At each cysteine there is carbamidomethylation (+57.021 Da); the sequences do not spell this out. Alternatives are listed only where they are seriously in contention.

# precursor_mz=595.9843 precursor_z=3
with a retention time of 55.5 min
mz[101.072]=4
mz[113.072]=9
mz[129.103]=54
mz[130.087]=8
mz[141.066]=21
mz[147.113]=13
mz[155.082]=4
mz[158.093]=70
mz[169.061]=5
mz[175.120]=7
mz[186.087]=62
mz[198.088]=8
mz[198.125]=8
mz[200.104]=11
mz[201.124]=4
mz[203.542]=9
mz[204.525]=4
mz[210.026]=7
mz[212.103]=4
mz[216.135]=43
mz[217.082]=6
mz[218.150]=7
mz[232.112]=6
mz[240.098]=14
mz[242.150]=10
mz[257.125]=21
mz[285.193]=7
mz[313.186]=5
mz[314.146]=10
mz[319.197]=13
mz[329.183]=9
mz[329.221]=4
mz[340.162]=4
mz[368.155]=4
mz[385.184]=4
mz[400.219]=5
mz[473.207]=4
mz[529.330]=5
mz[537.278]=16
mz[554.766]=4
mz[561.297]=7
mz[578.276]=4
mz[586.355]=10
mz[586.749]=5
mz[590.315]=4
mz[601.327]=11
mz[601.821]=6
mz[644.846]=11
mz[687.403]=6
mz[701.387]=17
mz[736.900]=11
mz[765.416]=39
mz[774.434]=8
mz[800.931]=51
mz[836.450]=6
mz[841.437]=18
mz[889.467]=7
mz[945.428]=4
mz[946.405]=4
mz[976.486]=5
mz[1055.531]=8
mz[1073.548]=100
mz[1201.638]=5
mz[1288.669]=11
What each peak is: 129.103 y1-18 | 130.087 y1-17 | 147.113 y1 | 155.082 internal GP | 158.093 a2 | 169.061 b2-17 | 186.087 b2 | 198.125 internal SK-18 | 200.104 internal AAG | 201.124 y2-17 | 216.135 internal SK | 218.150 y2 | 240.098 b3-17 | 242.150 internal GAI | 257.125 b3 | 313.186 internal SKP | 314.146 b4 | 319.197 y3 | 329.183 internal GAIS | 329.221 internal ISK | 368.155 b5-17 | 385.184 b5 | 400.219 internal SKPS | 529.330 y5 | 537.278 y11(2+) | 586.355 y6 | 590.315 parent-17(3+) | 601.327 y12(2+) | 644.846 y13(2+) | 687.403 y7 | 701.387 y14(2+) | 736.900 y15(2+) | 765.416 y16(2+) | 774.434 y8 | 800.931 y17(2+) | 836.450 y18(2+) | 889.467 y9 | 976.486 y10 | 1055.531 y11-18 | 1073.548 y11 | 1201.638 y12 | 1288.669 y13
What it could be:
#1 NAAGAISKPSDSTGPITAK [99%]
PTMs: none; Elemental formula: C75H128N22O28; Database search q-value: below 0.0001; Protein: Titin (TTN, Q8WZ42); Residues: 24526-24544

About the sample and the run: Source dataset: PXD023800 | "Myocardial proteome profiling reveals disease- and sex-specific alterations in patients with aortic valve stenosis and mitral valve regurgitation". Sampled organism(s): Homo sapiens. The sample: run type: pooled QC; method: Q Exactive HF-X, label-free data-dependent acquisition, unfractionated. The sample was digested using trypsin. Fragmentation mode: HCD.